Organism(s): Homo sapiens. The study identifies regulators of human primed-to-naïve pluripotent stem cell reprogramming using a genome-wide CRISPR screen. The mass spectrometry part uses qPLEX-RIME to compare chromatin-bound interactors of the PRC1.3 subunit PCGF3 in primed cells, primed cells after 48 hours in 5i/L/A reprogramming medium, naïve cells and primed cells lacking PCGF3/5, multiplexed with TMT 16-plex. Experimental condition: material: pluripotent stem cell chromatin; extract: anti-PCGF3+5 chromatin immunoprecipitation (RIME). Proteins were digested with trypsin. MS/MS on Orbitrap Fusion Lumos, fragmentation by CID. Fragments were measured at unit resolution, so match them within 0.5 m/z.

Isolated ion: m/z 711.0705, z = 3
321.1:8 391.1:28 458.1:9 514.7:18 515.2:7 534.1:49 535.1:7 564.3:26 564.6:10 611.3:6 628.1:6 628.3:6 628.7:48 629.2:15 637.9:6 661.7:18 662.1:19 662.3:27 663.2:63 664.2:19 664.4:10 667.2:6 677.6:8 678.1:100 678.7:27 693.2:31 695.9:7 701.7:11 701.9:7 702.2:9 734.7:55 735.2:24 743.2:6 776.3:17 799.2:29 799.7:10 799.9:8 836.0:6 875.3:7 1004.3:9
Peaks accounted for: 534.1 is y4+, 663.2 is y5+ +E, 776.3 is y6+ +L, 875.3 is y7+ +V, 1004.3 is y8+ +E, 564.3 is b8++, 628.7 is b9++ +E, 678.1 is b10++ +V, 734.7 is b11++ +L, 799.7 is b12++ +E, 535.1 is y4+ iso1, 664.2 is y5+ iso1
Ranked matches: {"[+304.2071]-STPPEVIVEVLEPYVR": "90%"}
PTMs: a TMTpro tag on the N-terminus | Chemical formula: C92[13C]7H160N20[15N]2O29 | Theoretical neutral mass: 2130.1897 Da | Cleavages seen: 5 of 15 | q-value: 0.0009 | Protein: RNA-binding protein 6 (RBM6, P78332) | Position in protein: 666-681